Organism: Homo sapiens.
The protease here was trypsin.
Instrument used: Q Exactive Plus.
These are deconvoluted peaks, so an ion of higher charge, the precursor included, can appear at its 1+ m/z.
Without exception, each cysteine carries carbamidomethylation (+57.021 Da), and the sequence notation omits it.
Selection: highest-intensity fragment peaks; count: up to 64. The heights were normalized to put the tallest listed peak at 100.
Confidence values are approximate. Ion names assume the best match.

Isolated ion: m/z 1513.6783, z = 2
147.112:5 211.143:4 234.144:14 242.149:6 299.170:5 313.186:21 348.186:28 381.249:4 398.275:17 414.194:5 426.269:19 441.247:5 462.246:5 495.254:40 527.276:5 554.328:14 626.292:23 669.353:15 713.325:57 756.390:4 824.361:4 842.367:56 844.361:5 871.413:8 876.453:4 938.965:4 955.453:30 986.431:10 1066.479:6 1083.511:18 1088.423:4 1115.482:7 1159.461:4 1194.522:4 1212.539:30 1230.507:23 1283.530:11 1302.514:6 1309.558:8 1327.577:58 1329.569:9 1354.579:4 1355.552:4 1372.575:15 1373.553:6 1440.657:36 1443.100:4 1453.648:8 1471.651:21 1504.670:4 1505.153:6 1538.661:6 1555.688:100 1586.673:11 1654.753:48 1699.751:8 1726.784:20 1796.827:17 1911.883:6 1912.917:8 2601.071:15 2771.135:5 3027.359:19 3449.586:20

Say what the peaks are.
ion	m/z
y1 +K	147.11
y2 +S	234.14
y3 +N	348.19
y4 +F	495.25
y5 +M	626.29
y6 +S	713.33
y7 +E	842.37
y8 +I	955.45
y9 +Q	1083.51
y10 +E	1212.54
y11 +D	1327.58
y12 +I	1440.66
y13 +D	1555.69
y14 +V	1654.75
y16 +AA	1796.83
y23	2601.07
b4	313.19
b5 +L	426.27
b6 +Q	554.33
b7 +D	669.35
b8 +S	756.39
b9 +D	871.41
b10 +D	986.43
b11 +E	1115.48
b12 +D	1230.51
b14 +AA	1372.58
b15 +V	1471.65
b16 +D	1586.67
b17 +I	1699.75
y7-18	824.36
y9-17	1066.48
y11-18	1309.56
y13-17	1538.66
b13-18	1283.53
b14-18	1354.58
b14-17	1355.55
b15-18	1453.65
a5	398.28
prec-18^2	1504.67
prec-17^2	1505.15
internal LQ	242.15
internal GLQ	299.17
internal GLQD	414.19

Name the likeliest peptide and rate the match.
AALGLQDSDDEDAAVDIDEQIESMFNSK - 99%

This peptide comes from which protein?
Probable ATP-dependent RNA helicase DDX46 (DDX46, Q7L014), residues 797 to 824.

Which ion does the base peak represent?
m/z 1555.688 is due to y13, that is, the last 13 residues (DIDEQIESMFNSK), charge 1+.